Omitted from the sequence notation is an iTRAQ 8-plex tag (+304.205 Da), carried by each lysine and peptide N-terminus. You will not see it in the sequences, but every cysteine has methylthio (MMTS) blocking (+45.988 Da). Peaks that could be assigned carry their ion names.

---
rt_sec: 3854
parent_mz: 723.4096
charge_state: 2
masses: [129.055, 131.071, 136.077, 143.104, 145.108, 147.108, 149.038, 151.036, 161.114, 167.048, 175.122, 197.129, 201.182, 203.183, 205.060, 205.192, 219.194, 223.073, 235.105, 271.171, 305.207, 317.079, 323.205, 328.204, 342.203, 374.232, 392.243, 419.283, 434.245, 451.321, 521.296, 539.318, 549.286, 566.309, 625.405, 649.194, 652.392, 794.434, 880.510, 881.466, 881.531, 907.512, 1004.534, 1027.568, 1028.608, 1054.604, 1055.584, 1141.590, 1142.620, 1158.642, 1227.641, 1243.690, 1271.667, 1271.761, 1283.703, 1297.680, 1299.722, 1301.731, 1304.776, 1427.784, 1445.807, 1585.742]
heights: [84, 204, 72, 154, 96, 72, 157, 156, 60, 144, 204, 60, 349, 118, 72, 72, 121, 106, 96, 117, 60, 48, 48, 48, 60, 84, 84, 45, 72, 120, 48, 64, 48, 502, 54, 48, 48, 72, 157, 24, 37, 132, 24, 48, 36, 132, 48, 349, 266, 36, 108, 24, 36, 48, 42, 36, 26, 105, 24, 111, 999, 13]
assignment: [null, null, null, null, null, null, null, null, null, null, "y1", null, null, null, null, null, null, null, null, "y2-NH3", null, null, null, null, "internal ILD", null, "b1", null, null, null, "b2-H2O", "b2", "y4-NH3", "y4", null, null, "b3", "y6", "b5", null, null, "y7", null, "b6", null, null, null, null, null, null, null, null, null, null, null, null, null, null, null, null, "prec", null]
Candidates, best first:
#1 SFILDFMLR, 0.98
Mods: only the fixed ones; Chemical formula: C61[13C]7H108N15[15N]O16S; Precursor error: -0.6 ppm; Bonds covered: 6 of 8; Measured neutral mass: 1444.805 Da; Stretches of unproven order: L4-D5, M7-L8

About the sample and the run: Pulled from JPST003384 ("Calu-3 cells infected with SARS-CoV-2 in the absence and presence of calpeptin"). Species: Homo sapiens. Sample conditions: strain: Calu-3; material: cells. The digestion used trypsin. Source instrument: TripleTOF 5600.